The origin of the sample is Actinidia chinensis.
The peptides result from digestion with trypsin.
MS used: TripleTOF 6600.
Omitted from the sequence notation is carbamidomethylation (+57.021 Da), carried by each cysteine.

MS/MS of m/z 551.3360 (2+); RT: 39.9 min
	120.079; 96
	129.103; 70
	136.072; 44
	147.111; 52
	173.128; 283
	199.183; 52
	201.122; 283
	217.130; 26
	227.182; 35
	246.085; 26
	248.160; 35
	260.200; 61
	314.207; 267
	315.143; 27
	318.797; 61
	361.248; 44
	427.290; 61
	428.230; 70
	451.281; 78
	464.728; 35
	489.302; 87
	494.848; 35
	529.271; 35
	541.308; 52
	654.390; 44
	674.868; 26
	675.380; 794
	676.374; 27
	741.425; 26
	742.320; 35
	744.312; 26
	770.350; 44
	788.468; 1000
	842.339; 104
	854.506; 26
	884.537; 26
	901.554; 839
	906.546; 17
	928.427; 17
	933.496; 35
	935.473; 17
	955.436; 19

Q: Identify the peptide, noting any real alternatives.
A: SLILWQLTK, 0.99

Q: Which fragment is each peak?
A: y6 788.468; y7 901.554; y5 675.380; a2 173.128; b2 201.122; b3 314.207; y4 489.302; y7(2+) 451.281; internal LWQ 428.230; y1-18 129.103; b4 427.290; y1 147.111; internal ILWQ 541.308; y3 361.248; y2 248.160; internal WQLT 529.271; internal WQ 315.143; b6 741.425; b7 854.506; y7-17 884.537

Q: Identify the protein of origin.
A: Guanine nucleotide-binding protein subunit beta-like protein (CEY00_Acc21821, A0A2R6P340), residues 39 to 47 (other genes whose proteins hold it: 1).

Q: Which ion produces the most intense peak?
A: The ion at m/z 788.468 is y6, corresponding to the last 6 residues (LWQLTK), charge 1+.

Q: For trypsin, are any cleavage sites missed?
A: Missed sites: 0.

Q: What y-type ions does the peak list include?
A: y1, y2, y3, y4, y5, y6 and y7.